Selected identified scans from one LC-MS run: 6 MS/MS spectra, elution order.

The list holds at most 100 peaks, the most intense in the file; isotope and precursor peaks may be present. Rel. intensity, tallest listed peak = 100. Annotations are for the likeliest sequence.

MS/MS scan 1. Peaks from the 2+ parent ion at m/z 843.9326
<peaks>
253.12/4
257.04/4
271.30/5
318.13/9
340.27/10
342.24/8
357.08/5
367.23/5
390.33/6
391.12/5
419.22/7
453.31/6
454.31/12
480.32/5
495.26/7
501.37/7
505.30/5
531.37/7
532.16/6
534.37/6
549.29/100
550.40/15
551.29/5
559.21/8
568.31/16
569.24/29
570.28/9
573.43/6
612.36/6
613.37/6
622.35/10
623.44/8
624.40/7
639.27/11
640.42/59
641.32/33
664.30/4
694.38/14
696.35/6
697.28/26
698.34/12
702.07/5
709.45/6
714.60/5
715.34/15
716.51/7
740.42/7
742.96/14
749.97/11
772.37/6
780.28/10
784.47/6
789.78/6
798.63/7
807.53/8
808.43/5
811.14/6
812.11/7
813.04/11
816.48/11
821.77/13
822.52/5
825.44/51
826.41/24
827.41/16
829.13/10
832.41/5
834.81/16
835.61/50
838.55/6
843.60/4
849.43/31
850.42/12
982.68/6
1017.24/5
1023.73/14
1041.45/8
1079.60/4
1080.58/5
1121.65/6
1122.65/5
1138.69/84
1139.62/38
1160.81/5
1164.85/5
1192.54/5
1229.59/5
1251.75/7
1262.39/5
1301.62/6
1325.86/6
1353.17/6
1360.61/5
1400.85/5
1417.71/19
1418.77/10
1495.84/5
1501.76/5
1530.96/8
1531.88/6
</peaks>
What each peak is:
  549.29 y4
  664.30 y5 +D
  849.43 y7 +GQ
  1079.60 y9 +TE
  1192.54 y10 +L
  1417.71 y12 +PQ
  1530.96 y13 +L
  367.23 b3 +RLP
  495.26 b4 +Q
  709.45 b6 +LT
  838.55 b7 +E
  1023.73 b9 +GQ
  1138.69 b10 +D
  1251.75 b11 +L
  318.13 y2-NH3
  419.22 y3-NH3
  832.41 y7-NH3
  253.12 b2-NH3
  1121.65 b10-NH3
  1495.84 b13-NH3
  834.81 prec-H2O(2+)
  550.40 y4 isotope
  850.42 y7 isotope
  1139.62 b10 isotope
  1418.77 y12 isotope
  1531.88 y13 isotope
Putative IDs:
1. RLPQLTEGQDLTC(cam)R (prob. 99%)
Molecular formula: C69H119N23O24S
Matched intensity: 36%

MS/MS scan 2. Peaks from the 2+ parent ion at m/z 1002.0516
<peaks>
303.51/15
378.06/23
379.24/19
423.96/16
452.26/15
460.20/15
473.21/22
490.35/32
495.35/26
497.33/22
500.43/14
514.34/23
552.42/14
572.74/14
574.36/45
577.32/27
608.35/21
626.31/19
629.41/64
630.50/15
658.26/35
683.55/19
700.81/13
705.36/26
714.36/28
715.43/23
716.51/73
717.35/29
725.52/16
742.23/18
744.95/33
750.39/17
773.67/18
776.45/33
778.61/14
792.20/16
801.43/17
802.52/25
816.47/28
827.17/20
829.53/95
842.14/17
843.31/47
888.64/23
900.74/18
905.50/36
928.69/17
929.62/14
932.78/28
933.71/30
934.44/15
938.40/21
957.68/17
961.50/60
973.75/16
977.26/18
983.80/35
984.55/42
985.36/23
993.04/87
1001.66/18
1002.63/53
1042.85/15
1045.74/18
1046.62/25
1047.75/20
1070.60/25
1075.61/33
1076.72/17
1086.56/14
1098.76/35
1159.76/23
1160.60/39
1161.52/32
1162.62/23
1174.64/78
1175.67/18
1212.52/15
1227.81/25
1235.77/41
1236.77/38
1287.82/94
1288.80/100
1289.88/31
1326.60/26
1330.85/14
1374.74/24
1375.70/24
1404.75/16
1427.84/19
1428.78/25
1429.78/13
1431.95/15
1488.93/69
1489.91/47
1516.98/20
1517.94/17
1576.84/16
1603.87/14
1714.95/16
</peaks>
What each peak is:
  629.41 y7
  829.53 y9 +IS
  928.69 y10 +V
  500.43 y11(2+) +A
  1098.76 y12 +V
  1235.77 y13 +H
  1431.95 y15 +PV
  1488.93 y16 +G
  744.95 y16(2+)
  1603.87 y17 +D
  802.52 y17(2+)
  973.75 y20(2+) +LTQ
  905.50 b9
  1075.61 b11 +VA
  1174.64 b12 +V
  1287.82 b13 +I
  1374.74 b14 +S
  900.74 b19(2+)
  1714.95 y18-NH3
  497.33 b5-H2O
  750.39 b8-H2O
  716.51 y8 or y15(2+)
  993.04 prec-H2O(2+)
  630.50 y7 isotope
  1076.72 b11 isotope
  1175.67 b12 isotope
  1236.77 y13 isotope
  1375.70 b14 isotope
  1489.91 y16 isotope
Putative IDs:
1. GLTQDGPVHVAVISGPTAVGK (prob. 99%)
Molecular formula: C88H147N25O28
Matched intensity: 39%

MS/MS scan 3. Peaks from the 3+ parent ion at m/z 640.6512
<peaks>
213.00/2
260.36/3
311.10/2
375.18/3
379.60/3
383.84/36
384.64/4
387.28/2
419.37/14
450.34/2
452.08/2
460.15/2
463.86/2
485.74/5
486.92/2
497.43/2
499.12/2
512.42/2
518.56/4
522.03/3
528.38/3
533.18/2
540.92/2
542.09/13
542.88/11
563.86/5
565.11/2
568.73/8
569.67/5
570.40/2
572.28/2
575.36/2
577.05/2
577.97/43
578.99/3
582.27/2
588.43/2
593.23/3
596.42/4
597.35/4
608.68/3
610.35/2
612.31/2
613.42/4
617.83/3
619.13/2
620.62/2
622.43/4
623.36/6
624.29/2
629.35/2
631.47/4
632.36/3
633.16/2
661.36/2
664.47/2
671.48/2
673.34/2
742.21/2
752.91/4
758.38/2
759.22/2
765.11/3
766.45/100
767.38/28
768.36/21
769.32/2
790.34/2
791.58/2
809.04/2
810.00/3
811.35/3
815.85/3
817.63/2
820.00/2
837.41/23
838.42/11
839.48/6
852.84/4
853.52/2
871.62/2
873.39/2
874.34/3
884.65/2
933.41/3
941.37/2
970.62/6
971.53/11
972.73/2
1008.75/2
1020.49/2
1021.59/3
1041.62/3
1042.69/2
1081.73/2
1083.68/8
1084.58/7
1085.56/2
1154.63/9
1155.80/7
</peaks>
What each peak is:
  766.45 y6
  383.84 y6(2+)
  837.41 y7 +A
  419.37 y7(2+)
  970.62 b9
  1083.68 b10 +I
  542.09 b10(2+)
  1154.63 b11 +A
  577.97 b11(2+)
  767.38 y6 isotope
  838.42 y7 isotope
  1084.58 b10 isotope
  1155.80 b11 isotope
Putative IDs:
1. GVSHVLFTEIAPM(ox)M(ox)AER (prob. 99%)
Molecular formula: C83H134N22O26S2
Matched intensity: 54%

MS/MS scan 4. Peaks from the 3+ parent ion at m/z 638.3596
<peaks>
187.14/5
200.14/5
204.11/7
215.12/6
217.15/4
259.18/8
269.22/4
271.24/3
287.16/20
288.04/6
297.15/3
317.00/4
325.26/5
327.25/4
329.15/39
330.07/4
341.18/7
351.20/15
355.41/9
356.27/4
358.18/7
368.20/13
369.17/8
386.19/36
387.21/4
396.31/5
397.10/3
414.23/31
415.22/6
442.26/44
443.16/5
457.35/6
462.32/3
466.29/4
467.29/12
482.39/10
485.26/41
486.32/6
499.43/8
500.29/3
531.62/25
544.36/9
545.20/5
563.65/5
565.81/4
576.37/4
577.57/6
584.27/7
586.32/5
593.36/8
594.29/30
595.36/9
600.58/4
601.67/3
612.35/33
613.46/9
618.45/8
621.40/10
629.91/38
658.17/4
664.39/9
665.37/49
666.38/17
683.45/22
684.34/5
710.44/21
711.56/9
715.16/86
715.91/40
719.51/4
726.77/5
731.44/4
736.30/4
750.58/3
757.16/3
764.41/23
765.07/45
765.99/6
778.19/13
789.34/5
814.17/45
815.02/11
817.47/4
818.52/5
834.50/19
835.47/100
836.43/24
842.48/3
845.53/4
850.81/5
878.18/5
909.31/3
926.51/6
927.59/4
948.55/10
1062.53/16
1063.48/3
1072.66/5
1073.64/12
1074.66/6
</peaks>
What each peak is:
  204.11 y2 +GK
  341.18 y3 +H
  710.44 y7
  715.16 y14(2+)
  764.41 y15(2+) +V
  814.17 y16(2+) +V
  878.18 y18(2+) +GA
  287.16 b4
  386.19 b5 +V
  485.26 b6 +V
  368.20 b5-H2O
  467.29 b6-H2O
  778.19 b17-H2O(2+)
  387.21 b5 isotope
  486.32 b6 isotope
  711.56 y7 isotope
Putative IDs:
1. ASGAVVPNLPALIPGTNHGK (prob. 90%)
Molecular formula: C85H141N25O25
Matched intensity: 27%

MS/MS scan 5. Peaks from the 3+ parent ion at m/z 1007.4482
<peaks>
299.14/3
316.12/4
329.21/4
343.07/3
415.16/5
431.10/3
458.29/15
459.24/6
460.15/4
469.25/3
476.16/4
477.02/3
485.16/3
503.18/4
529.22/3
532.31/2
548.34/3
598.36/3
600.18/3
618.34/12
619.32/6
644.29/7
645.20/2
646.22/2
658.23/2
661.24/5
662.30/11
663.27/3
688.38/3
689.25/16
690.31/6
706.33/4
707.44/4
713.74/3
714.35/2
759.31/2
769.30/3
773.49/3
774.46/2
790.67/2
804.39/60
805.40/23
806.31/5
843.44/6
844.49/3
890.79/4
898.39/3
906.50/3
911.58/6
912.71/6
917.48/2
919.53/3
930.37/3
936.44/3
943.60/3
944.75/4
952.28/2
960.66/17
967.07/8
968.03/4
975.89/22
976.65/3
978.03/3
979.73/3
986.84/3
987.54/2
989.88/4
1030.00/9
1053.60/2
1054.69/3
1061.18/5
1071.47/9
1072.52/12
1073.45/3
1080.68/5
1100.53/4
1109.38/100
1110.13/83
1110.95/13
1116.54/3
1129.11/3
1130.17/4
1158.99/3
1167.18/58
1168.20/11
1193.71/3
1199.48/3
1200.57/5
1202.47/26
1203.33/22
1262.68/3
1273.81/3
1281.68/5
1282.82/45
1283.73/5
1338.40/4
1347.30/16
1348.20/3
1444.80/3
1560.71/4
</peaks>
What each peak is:
  706.33 y7
  843.44 y8 +H
  1116.54 y10 +SW
  1444.80 y13 +TIN
  911.58 y16(2+) +FDD
  975.89 y17(2+) +Q
  1109.38 y20(2+) +PGI
  1202.47 y22(2+) +AD
  329.21 b3 +AAW
  458.29 b4 +E
  618.34 b5 +C(cam)
  689.25 b6 +A
  804.39 b7 +D
  1071.47 b10 +PGI
  459.24 b4 isotope
  619.32 b5 isotope
  690.31 b6 isotope
  805.40 b7 isotope
  844.49 y8 isotope
Putative IDs:
1. AAWEC(cam)ADPGIQFDDTINSWHTSANTGR (prob. 90%)
Molecular formula: C129H186N38O45S
Matched intensity: 38%

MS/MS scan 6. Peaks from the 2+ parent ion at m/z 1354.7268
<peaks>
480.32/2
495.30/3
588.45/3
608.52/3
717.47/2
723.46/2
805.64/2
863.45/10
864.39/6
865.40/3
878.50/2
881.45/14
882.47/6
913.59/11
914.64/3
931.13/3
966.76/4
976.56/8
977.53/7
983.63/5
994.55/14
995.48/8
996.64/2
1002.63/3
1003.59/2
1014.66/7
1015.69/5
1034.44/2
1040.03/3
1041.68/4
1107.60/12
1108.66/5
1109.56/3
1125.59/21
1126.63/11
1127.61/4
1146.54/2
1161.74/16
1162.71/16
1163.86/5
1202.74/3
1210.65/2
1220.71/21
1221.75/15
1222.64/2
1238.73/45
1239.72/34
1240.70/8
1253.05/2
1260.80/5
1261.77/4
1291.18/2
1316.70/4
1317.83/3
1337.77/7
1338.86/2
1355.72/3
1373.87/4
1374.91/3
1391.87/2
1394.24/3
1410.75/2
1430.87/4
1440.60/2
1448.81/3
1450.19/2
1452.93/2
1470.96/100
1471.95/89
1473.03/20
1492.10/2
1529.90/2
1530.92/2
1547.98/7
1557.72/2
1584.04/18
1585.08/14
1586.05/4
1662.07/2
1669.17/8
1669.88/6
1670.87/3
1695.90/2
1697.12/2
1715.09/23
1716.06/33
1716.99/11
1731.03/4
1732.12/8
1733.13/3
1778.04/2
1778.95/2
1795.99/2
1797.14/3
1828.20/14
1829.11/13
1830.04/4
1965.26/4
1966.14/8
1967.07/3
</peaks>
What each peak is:
  588.45 y5
  717.47 y6 +E
  913.59 y8 +PV
  1014.66 y9 +T
  1161.74 y10 +F
  1260.80 y11 +V
  1373.87 y12 +L
  1470.96 y13 +P
  1584.04 y14 +I
  1715.09 y15 +M
  1828.20 y16 +I
  1965.26 y17 +H
  881.45 b8
  994.55 b9 +I
  1125.59 b10 +M
  1238.73 b11 +I
  1448.81 b13 +PL
  1547.98 b14 +V
  1795.99 b16 +FT
  1452.93 y13-H2O
  863.45 b8-H2O
  976.56 b9-H2O
  1107.60 b10-H2O
  1220.71 b11-H2O
  1430.87 b13-H2O
  1529.90 b14-H2O
  1778.04 b16-H2O
  1210.65 a11
  864.39 b8-H2O isotope
  882.47 b8 isotope
  995.48 b9 isotope
  1015.69 y9 isotope
  1108.66 b10-H2O isotope
  1126.63 b10 isotope
  1221.75 b11-H2O isotope
  1239.72 b11 isotope
  1374.91 y12 isotope
  1471.95 y13 isotope
  1585.08 y14 isotope
  1778.95 b16-H2O isotope
  1797.14 b16 isotope
  1829.11 y16 isotope
Putative IDs:
1. EGETVDLHIMIPLVFTPVELATQR (prob. 99%)
Molecular formula: C122H198N30O37S
Matched intensity: 69%

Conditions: Sample source (organism): Cutibacterium granulosum DSM 20700. Proteins were subjected to digestion with trypsin. Instrument = Orbitrap Fusion Lumos; fragmentation = CID. Fragment masses are of low resolution, good to about 0.5 m/z.